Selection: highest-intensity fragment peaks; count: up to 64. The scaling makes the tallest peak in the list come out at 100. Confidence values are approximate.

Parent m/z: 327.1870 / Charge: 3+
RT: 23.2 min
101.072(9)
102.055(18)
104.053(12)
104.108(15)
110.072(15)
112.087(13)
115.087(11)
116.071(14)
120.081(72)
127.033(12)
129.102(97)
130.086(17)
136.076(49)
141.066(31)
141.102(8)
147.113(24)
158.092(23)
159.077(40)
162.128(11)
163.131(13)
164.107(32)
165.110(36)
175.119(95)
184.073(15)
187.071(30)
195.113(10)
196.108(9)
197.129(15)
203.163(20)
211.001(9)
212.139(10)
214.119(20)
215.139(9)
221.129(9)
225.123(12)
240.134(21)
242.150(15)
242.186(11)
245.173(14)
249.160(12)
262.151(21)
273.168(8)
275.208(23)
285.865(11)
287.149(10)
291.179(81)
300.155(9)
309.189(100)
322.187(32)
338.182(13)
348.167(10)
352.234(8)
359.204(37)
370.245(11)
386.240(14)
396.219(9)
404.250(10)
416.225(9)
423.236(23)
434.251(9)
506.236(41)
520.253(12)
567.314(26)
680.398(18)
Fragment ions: 147.113 (y1 +K); 275.208 (y2 +K); 404.250 (y3 +E); 567.314 (y4 +Y); 680.398 (y5 +L); 300.155 (b3 +LGE); 129.102 (y1-H2O); 130.086 (y1-NH3); 386.240 (y3-H2O); 396.219 (y6-H2O 2+); 102.055 (immonium E); 136.076 (immonium Y)
Best candidate: LGELYEKK, 0.90
Modified residues: none
Elemental formula: C45H74N10O14
Backbone bonds with an ion: 5 of 7
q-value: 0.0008
Measured neutral mass: 978.539 Da

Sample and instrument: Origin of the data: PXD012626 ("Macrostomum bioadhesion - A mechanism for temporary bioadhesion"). The sample was obtained from Macrostomum lignano. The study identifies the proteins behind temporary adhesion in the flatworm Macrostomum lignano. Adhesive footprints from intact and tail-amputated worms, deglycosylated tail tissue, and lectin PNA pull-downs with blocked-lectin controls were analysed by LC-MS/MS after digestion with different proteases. Sample conditions: strain: DV1. The protease here was trypsin. Spectra were acquired by HCD fragmentation; the instrument was Q Exactive.